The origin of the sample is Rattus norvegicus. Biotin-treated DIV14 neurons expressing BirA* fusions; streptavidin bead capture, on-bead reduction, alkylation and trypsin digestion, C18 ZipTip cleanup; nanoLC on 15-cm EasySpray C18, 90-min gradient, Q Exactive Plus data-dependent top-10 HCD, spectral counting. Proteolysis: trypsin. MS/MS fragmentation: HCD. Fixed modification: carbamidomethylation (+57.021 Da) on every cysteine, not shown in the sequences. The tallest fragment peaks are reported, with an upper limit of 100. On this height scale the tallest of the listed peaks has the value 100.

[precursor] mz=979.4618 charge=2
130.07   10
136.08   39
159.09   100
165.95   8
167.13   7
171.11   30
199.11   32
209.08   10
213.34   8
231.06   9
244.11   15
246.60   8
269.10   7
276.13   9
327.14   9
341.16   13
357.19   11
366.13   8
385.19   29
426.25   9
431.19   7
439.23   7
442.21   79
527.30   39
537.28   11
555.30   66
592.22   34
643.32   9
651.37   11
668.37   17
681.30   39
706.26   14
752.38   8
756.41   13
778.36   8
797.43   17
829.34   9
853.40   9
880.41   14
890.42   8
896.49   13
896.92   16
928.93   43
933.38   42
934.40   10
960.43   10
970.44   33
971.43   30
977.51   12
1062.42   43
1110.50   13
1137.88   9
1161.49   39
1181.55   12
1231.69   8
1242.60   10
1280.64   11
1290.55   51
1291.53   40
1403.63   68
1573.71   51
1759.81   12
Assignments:
- 592.22: y4
- 706.26: y5
- 933.38: y7
- 1062.42: y8
- 1161.49: y9
- 1290.55: y10
- 1403.63: y11
- 1573.71: y13
- 1759.81: y14
- 880.41: y14^2
- 928.93: y15^2
- 199.11: b2
- 385.19: b3
- 442.21: b4
- 555.30: b5
- 668.37: b6
- 797.43: b7
- 896.49: b8
- 752.38: b13^2
- 896.92: b15^2
- 778.36: y13-H2O^2
- 537.28: b5-H2O
- 171.11: a2
- 357.19: a3
- 527.30: a5
- 970.44: parent-H2O^2
- 244.11: internal-WG
- 341.16: internal-PWG
- 159.09: imm. W
Candidate: TPWGIIEVENLNHCEF (confidence 0.99)
Modified residues: only the fixed ones | Share of listed intensity explained: 69% | Measured neutral mass: 1956.909 Da | Cleavage: one end was not made by the enzyme | Residues whose order the peaks leave open: N10-L11, C14-E15